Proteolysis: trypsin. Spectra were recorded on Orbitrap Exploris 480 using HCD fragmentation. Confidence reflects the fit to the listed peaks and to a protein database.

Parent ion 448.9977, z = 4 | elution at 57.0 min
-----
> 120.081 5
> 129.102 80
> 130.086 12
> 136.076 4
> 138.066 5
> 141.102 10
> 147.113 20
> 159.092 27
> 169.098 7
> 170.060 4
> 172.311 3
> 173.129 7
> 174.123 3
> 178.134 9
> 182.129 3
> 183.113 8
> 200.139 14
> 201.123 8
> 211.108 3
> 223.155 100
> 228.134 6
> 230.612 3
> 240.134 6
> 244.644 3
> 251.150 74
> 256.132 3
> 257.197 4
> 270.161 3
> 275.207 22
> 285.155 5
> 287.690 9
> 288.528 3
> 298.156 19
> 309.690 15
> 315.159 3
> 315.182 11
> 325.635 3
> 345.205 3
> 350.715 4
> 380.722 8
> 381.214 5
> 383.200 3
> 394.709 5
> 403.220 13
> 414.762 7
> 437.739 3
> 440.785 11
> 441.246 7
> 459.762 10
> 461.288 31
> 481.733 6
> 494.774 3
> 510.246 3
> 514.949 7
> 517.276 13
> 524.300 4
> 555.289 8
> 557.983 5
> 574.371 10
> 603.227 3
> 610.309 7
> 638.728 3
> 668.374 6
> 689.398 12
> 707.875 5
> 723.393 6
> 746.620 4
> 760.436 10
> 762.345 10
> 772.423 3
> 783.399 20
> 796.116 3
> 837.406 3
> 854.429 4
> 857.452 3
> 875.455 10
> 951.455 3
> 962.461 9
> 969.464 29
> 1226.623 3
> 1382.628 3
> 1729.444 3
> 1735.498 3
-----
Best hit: HIPSAK[Carbamidomethyl]NLDADIWKK [leaning, 70%]
Observed mass: 1791.962 Da
Peak annotations: y1 at 147.113, y2 at 275.207, y3 at 461.288, y4 at 574.371, y4 2+ at 287.690, y5 at 689.398, y5 2+ at 345.205, y6 at 760.436, y6 2+ at 380.722, y7 at 875.455, y8 2+ at 494.774, y12 2+ at 723.393, y13 3+ at 514.949, b2 at 251.150, b7 2+ at 403.220, b8 2+ at 459.762, b9 2+ at 517.276, b11 2+ at 610.309, y1-H2O at 129.102, y1-NH3 at 130.086, y2-H2O at 257.197, y7-H2O at 857.452, b7-NH3 2+ at 394.709, a2 at 223.155, int NL-CO at 200.139, int NL at 228.134, int PSA at 256.132, int WK at 315.182, int PSAK[Carbamidomethyl] at 441.246, int PSAK[Carbamidomethyl]N at 555.289, int PSAK[Carbamidomethyl]NL at 668.374, Imm-W at 159.092